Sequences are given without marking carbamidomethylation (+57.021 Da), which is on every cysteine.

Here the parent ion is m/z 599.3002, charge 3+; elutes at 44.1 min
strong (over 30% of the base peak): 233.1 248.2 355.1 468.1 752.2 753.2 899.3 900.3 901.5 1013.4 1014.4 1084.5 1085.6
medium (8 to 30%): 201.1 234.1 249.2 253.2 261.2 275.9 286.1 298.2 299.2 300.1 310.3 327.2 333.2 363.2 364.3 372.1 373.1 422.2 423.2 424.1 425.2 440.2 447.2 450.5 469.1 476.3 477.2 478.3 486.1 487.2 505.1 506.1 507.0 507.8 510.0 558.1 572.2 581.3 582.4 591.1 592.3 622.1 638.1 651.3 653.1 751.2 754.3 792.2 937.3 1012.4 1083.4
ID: APGGFQLSTDALQAEYK (90%)
Modifications: none; Molecular formula: C80H122N20O27; Calculated monoisotopic mass: 1794.8788 Da; Precursor error: -0.0 ppm; Share of listed intensity explained: 7%; Backbone bonds with an ion: 6 of 16; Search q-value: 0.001; Residues the ladder does not order: A1-Q6, L7-T9, D10-A11, A14-E15, Y16-K17
Fragment assignments: 310.3 y2; 510.0 y4; 558.1 b6; 638.1 y5; 751.2 y6; 937.3 y8

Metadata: Organism of origin: Bacillus subtilis subsp. subtilis NCIB 3610 = ATCC 6051 = DSM 10. Conditions of this sample: strain: NCIB 3610; material: pellicle biofilm cells; time: 28 h. The peptides come from proteins digested with trypsin. MS/MS fragmentation: HCD. Fragment tolerance: 0.5 m/z.